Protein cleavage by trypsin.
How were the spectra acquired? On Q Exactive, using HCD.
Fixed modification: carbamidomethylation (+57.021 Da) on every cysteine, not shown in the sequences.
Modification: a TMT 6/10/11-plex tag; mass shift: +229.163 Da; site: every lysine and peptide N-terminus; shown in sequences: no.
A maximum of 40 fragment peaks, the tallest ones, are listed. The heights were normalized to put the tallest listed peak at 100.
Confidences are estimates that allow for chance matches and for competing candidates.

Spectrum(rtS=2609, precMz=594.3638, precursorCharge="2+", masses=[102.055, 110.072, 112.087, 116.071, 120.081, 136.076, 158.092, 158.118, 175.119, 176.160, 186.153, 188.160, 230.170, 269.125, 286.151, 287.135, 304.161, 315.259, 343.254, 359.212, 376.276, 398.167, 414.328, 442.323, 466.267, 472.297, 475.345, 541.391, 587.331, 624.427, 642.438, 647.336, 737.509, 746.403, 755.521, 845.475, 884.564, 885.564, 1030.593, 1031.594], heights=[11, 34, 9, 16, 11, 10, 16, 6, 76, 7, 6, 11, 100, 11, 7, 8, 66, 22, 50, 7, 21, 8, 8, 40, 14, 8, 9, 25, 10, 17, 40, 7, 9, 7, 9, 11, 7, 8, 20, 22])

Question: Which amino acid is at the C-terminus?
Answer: Arginine, i.e. R.

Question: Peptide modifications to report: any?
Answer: No, none.

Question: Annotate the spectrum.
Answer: {"175.119": "y1", "304.161": "y2", "647.336": "y5", "746.403": "y6", "845.475": "y7", "343.254": "b1", "442.323": "b2", "541.391": "b3", "642.438": "b4", "755.521": "b5", "884.564": "b6", "158.092": "y1-17", "286.151": "y2-18", "287.135": "y2-17", "624.427": "b4-18", "737.509": "b5-18", "315.259": "a1", "414.328": "a2", "102.055": "Imm-E", "112.087": "Imm-R-17", "230.170": "cleaved tag"}

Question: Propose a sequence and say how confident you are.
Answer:
#1 LVVTIEER - 0.99